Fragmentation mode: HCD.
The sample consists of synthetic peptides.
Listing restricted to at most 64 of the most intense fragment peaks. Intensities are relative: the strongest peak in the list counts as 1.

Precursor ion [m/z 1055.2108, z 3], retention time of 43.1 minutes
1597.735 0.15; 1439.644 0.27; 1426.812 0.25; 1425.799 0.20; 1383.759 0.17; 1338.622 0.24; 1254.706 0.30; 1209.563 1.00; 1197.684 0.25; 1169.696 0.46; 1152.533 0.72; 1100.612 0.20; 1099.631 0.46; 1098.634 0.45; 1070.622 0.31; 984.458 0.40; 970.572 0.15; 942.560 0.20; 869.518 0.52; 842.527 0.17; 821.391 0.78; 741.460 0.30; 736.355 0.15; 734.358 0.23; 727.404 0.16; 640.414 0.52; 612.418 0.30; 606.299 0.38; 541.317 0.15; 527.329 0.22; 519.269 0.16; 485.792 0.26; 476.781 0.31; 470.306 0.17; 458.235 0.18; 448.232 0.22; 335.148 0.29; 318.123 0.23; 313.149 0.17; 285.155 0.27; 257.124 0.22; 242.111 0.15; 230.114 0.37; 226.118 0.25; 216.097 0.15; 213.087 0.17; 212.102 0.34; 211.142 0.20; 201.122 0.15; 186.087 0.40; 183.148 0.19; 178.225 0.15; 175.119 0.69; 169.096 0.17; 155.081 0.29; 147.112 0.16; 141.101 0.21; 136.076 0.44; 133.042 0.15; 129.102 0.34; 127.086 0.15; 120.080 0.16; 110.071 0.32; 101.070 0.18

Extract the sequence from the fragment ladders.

Taking the precursor at m/z 1055.2108 with its charge of 3+, we get a neutral mass of 3162.611 Da.

y ladder, read from the C-terminal end, beginning with water plus a proton (19.018):
y1 175.119: +156.101 = R
y2 335.148: +160.029 = C(+57.02)
y3 448.232: +113.084 = L/I
y4 519.269: +71.037 = A
y5 606.299: +87.030 = S
y6 734.358: +128.059 = Q
y7 821.391: +87.033 = S
y8 984.458: +163.067 = Y
y10 1152.533: +168.075 = possibly A + P (order not shown)
y11 1209.563: +57.030 = G
y12 1338.622: +129.059 = E
y(n) 1597.735: +259.113 = possibly C(+57.02) + V, or M + Q (order not shown)
Going from the last y ion to the whole peptide (MH+): 1565.88 = an unresolved gap

In the b series, reading runs from the N-terminus and begins at a proton (1.007):
b(n) 470.306: +469.299 = an unresolved gap
b(n) 527.329: +57.023 = G
b(n) 640.414: +113.085 = L/I
b(n) 741.460: +101.046 = T
b(n) 869.518: +128.058 = Q
b(n) 970.572: +101.054 = T
b(n) 1098.634: +128.062 = Q
b(n) 1197.684: +99.050 = V
b(n) 1254.706: +57.022 = G

Joining the ladders at b 1254.706 and y 1597.735: 312.18 = possibly R + R

Partial sequence: <gap 469.299>GLTQTQVG<gap 312.18><gap 259.113>EG<gap 168.075>YSQSALC(cam)R. Read L as L or I.

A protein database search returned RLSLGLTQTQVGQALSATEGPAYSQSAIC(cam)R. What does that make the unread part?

RLSL weighs 469.301, for the gap of 469.299.
QAL weighs 312.180, for the gap of 312.18.
SAT weighs 259.117, for the gap of 259.113.
PA weighs 168.090, for the gap of 168.075.
The peptide's calculated mass is 3162.609 Da.

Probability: 0.99
Labelled peaks:
101.070 → imm(Q)
127.086 → b2-17^2
133.042 → imm(C(cam))
136.076 → imm(Y)
141.101 → int. PA-28
155.081 → int. GP
169.096 → int. PA
175.119 → y1
186.087 → int. GQ
201.122 → int. LS
212.102 → int. TQ-18
216.097 → int. SQ
226.118 → int. GPA
230.114 → int. TQ
257.124 → int. GQA
285.155 → int. QVG
318.123 → y2-17
335.148 → y2
448.232 → y3
470.306 → b4
476.781 → b9-18^2
485.792 → b9^2
519.269 → y4
527.329 → b5
606.299 → y5
612.418 → a6
640.414 → b6
727.404 → b14^2
734.358 → y6
741.460 → b7
821.391 → y7
869.518 → b8
970.572 → b9
984.458 → y8
1070.622 → a10
1098.634 → b10
1099.631 → b10+i
1152.533 → y10
1169.696 → a11
1197.684 → b11
1209.563 → y11
1254.706 → b12
1338.622 → y12
1439.644 → y13
1597.735 → y15